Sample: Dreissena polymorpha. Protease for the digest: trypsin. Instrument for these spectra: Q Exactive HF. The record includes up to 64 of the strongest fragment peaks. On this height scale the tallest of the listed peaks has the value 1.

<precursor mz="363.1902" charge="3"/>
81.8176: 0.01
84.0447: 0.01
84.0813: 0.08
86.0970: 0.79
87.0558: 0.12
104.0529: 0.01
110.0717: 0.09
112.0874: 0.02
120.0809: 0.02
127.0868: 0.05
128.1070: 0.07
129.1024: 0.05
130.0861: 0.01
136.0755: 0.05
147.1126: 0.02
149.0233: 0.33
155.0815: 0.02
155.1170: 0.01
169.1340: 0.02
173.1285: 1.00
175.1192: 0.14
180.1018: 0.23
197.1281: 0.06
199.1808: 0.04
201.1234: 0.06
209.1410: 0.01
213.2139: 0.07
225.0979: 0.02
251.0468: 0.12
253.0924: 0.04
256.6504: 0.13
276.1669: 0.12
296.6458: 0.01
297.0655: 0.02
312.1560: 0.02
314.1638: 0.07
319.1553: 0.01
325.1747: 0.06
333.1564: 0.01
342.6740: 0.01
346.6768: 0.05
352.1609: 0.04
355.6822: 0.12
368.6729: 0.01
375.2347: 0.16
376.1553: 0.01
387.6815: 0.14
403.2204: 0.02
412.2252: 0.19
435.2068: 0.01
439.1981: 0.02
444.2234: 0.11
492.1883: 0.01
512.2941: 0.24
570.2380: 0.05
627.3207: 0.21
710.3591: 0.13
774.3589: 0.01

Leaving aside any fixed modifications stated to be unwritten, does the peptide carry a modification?
Yes, the following: oxidation on M4.

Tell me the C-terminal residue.
It is arginine (R).

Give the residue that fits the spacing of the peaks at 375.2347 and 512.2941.
The gap amounts to 137.0594; the matching residue is histidine (H) at residue mass 137.0589.

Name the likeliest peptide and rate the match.
SLLM[Oxidation]DHVTR, firm

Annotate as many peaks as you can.
86.0970,imm. L/I
104.0529,imm. M
110.0717,imm. H
112.0874,imm. R-17
173.1285,a2
175.1192,y1
201.1234,b2
225.0979,int. DH-28
253.0924,int. DH
256.6504,y4^2+
276.1669,y2
314.1638,y5^2+
352.1609,int. DHV
355.6822,y6-64^2+
375.2347,y3
376.1553,int. LM[Oxidation]D
387.6815,y6^2+
412.2252,y7-64^2+
444.2234,y7^2+
512.2941,y4
627.3207,y5
710.3591,y6-64
774.3589,y6

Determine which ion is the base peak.
The peak at m/z 173.1285 belongs to a2, i.e. the first 2 residues (SL), charge 1+, minus CO.

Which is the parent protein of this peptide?
FAS1 domain-containing protein (DPMN_084567, A0A9D3YET0), residues 701 to 709; the same sequence is also encoded elsewhere (other genes: 1).